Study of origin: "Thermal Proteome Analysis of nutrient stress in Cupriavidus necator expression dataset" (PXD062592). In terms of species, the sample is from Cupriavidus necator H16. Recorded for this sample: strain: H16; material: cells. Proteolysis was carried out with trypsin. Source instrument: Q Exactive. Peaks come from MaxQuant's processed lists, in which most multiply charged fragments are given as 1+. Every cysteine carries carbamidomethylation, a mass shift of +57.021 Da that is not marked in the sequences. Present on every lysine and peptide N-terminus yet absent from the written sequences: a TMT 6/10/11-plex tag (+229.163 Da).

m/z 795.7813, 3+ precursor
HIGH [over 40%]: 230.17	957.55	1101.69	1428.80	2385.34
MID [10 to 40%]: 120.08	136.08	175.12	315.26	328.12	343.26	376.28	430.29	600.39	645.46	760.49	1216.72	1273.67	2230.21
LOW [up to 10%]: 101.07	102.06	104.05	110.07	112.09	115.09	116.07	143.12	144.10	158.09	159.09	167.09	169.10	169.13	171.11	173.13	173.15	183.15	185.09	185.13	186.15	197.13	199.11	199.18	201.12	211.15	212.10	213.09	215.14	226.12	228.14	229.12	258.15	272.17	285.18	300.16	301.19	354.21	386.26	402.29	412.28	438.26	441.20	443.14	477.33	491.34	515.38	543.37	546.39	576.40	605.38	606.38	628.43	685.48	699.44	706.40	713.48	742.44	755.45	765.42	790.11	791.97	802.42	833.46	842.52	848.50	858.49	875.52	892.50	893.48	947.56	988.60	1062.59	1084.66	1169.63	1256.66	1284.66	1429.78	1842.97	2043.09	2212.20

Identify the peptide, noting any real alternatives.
{"LSIGLEDPDDLIDDLKR": 0.99}

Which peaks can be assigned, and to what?
102.06: imm E | 112.09: imm R-17 | 143.12: int(IG-28) | 158.09: y(1)-17 | 171.11: int(IG) | 173.13: int(SI-28) | 175.12: y(1) | 185.09: int(DP-28) | 201.12: int(SI) | 213.09: int(DP) | 229.12: int(DL) | 230.17: cleaved tag | 258.15: int(SIG) | 300.16: int(GLE) | 315.26: a(1) | 328.12: int(DPD) | 343.26: b(1) | 402.29: a(2) | 412.28: b(2)-18 | 430.29: b(2) | 438.26: y(5)(2+) | 441.20: int(PDDL) | 443.14: int(DPDD) | 515.38: a(3) | 543.37: b(3) | 600.39: b(4) | 628.43: y(3)-17 | 645.46: y(3) | 685.48: a(5) | 713.48: b(5) | 760.49: y(4) | 790.11: p-17(3+) | 842.52: b(6) | 858.49: y(5)-17 | 875.52: y(5) | 893.48: y(13)(2+) | 957.55: b(7) | 988.60: y(6) | 1084.66: y(7)-17 | 1101.69: y(7) | 1169.63: b(9) | 1216.72: y(8) | 1256.66: a(10) | 1284.66: b(10) | 1428.80: y(10) | 1842.97: y(14) | 2043.09: y(16) | 2385.34: p